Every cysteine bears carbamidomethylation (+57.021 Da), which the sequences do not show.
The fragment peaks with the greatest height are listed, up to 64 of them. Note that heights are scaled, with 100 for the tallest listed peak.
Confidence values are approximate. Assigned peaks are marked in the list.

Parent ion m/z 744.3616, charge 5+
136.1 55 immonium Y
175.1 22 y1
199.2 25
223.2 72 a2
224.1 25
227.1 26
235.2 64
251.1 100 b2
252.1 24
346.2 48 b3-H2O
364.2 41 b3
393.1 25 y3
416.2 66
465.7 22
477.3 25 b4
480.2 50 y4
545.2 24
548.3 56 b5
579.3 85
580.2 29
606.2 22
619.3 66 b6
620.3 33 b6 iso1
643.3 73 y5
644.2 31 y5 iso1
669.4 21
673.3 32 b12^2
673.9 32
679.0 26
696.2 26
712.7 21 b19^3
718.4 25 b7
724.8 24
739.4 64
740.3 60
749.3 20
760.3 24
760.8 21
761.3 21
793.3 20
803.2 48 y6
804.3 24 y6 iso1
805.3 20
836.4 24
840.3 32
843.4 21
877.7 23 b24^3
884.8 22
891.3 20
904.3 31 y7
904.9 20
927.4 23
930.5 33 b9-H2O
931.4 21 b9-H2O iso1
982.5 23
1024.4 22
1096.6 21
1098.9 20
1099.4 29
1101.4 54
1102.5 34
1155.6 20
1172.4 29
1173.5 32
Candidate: HLILAAVETYPHLPIAMHQDHGNAPSTCYSAM(ox)R
Reliability: high, 99%
Modified residues: oxidation on M32
Mass error: +1.8 ppm
Matched intensity: 44%
Bond coverage: 15 of 32
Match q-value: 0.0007
Protein: Fructose-1,6-bisphosphate aldolase (Tery_4099, Q10XB7)
Location: 64-96
Residues the ladder does not order: H1-L2, E8-H12, L13-Q19, D20-A24, P25-S26, A31-M32

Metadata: The sample analysed here came from Trichodesmium erythraeum IMS101. Sample details: strain: IMS101. Peptides were generated by digestion with trypsin. The data come from Orbitrap Fusion. Expect fragment mass errors of up to 0.5 m/z.